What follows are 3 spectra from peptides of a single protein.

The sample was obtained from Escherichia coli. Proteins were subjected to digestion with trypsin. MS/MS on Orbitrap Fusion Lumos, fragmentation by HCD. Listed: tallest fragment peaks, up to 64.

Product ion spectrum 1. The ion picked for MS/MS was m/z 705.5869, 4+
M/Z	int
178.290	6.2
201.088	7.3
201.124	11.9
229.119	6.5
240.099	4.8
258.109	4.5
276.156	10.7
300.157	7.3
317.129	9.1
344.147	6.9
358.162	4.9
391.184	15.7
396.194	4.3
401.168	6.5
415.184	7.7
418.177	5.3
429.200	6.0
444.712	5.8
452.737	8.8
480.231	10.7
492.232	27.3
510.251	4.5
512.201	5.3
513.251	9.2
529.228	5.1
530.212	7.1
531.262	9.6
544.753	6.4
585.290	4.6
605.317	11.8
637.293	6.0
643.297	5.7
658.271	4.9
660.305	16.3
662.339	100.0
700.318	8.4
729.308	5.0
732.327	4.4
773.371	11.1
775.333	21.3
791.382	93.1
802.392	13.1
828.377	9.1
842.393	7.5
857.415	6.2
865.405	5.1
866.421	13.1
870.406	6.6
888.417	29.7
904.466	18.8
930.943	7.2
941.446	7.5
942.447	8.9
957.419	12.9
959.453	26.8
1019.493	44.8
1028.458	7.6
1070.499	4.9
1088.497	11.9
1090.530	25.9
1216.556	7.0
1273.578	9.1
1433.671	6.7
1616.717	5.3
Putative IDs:
- GVC(cam)TLEDLAEQGIDDLADIEGLTDEK: almost certain
Peak labels:
m/z 201.088: internal AE
m/z 201.124: internal DL-CO
m/z 229.119: internal DL
m/z 240.099: internal EQ-H2O
m/z 258.109: internal EQ
m/z 276.156: y2+
m/z 300.157: internal DLA
m/z 317.129: b3+
m/z 344.147: internal IDD
m/z 358.162: internal LED
m/z 391.184: y3+
m/z 396.194: y7++
m/z 401.168: internal GIDD
m/z 415.184: internal DDLA
m/z 418.177: b4+
m/z 429.200: internal EDLA
m/z 452.737: y8++
m/z 492.232: y4+
m/z 510.251: y9++
m/z 513.251: b5-H2O+
m/z 531.262: b5+
m/z 605.317: y5+
m/z 660.305: b6+
m/z 662.339: y6+
m/z 773.371: y7-H2O+
m/z 775.333: b7+
m/z 791.382: y7+
m/z 802.392: y15++
m/z 857.415: y16-H2O++
m/z 866.421: y16++
m/z 870.406: b8-H2O+
m/z 888.417: b8+
m/z 904.466: y8+
m/z 930.943: y17++
m/z 941.446: b9-H2O+
m/z 942.447: b9-H2O+ isotope
m/z 959.453: b9+
m/z 1019.493: y9+
m/z 1088.497: b10+
m/z 1090.530: y10+
m/z 1216.556: b11+
m/z 1273.578: b12+
m/z 1433.671: y13+
m/z 1616.717: b15+

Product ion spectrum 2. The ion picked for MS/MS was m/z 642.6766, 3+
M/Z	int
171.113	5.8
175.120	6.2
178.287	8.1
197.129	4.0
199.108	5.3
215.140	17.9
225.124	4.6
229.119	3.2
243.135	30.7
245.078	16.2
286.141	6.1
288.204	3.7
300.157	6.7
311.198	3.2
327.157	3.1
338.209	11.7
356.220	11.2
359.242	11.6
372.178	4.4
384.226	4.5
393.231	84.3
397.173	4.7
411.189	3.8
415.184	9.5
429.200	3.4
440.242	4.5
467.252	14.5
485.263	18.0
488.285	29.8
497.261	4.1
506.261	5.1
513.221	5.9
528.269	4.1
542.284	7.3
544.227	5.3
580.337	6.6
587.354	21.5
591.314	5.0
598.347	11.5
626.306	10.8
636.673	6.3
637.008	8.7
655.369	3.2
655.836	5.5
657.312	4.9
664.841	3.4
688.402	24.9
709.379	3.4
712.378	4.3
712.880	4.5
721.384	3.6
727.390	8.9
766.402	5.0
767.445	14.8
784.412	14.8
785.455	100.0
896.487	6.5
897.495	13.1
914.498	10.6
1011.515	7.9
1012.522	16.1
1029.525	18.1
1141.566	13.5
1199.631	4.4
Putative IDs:
- ELLEIEGLDEPTVEALR: almost certain
Peak labels:
m/z 171.113: internal GL
m/z 175.120: y1+
m/z 199.108: internal PT
m/z 215.140: a2+
m/z 225.124: b2-H2O+
m/z 229.119: internal LD
m/z 243.135: b2+
m/z 245.078: internal DE
m/z 286.141: internal GLD
m/z 288.204: y2+
m/z 300.157: internal IEG
m/z 338.209: b3-H2O+
m/z 356.220: b3+
m/z 359.242: y3+
m/z 372.178: internal EIE
m/z 384.226: y7-H2O++
m/z 393.231: y7++
m/z 415.184: internal EGLD
m/z 429.200: internal EIEG
m/z 467.252: b4-H2O+
m/z 485.263: b4+
m/z 488.285: y4+
m/z 506.261: y9-H2O++
m/z 580.337: b5-H2O+
m/z 587.354: y5+
m/z 591.314: y11-H2O++
m/z 598.347: b5+
m/z 636.673: prec-H2O+++
m/z 637.008: prec-NH3+++
m/z 655.836: y12-H2O++
m/z 664.841: y12++
m/z 688.402: y6+
m/z 709.379: b6-H2O+
m/z 712.378: y13-H2O++
m/z 712.880: y13-H2O++ isotope
m/z 721.384: y13++
m/z 727.390: b6+
m/z 766.402: b7-H2O+
m/z 767.445: y7-H2O+
m/z 784.412: b7+
m/z 785.455: y7+
m/z 896.487: y8-H2O+
m/z 897.495: b8+
m/z 914.498: y8+
m/z 1011.515: y9-H2O+
m/z 1012.522: b9+
m/z 1029.525: y9+
m/z 1141.566: b10+
m/z 1199.631: y11+

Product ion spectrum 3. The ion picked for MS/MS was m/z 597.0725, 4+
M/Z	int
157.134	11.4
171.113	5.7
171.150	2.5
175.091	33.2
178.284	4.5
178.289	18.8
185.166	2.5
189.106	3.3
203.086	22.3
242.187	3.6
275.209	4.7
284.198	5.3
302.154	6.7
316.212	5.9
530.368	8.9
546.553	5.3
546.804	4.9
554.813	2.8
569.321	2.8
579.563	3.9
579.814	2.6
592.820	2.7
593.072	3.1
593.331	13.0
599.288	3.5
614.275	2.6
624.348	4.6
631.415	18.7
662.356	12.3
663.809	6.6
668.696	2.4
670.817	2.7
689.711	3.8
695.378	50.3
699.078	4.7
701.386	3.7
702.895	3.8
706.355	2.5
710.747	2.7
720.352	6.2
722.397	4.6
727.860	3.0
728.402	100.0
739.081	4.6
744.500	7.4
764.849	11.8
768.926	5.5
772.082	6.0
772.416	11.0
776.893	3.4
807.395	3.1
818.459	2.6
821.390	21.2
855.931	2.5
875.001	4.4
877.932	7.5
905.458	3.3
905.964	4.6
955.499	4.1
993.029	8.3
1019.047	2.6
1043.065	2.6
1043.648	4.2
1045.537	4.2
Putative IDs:
- AMVVDQFREHEGEIITGVVKK: almost certain
Peak labels:
m/z 175.091: a2+
m/z 203.086: b2+
m/z 275.209: y2+
m/z 302.154: b3+
m/z 316.212: y6++
m/z 530.368: y5+
m/z 546.553: y19++++
m/z 546.804: y19++++ isotope
m/z 592.820: prec-NH3++++
m/z 593.072: prec-NH3++++ isotope
m/z 631.415: y6+
m/z 662.356: y17+++
m/z 695.378: y18+++
m/z 728.402: y19+++
m/z 744.500: y7+
m/z 764.849: b13++
m/z 772.082: y20+++
m/z 772.416: y20+++ isotope
m/z 821.390: b14++
m/z 877.932: b15++
m/z 993.029: y17++
m/z 1043.648: y10+

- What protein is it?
  Transcription termination/antitermination protein NusA (nusA, P0AFF8).

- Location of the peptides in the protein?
  AMVVDQFREHEGEIITGVVKK (124-144), ELLEIEGLDEPTVEALR (391-407), GVCTLEDLAEQGIDDLADIEGLTDEK (452-477).

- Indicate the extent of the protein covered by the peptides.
  They account for 64 of the protein's 495 residues (13%).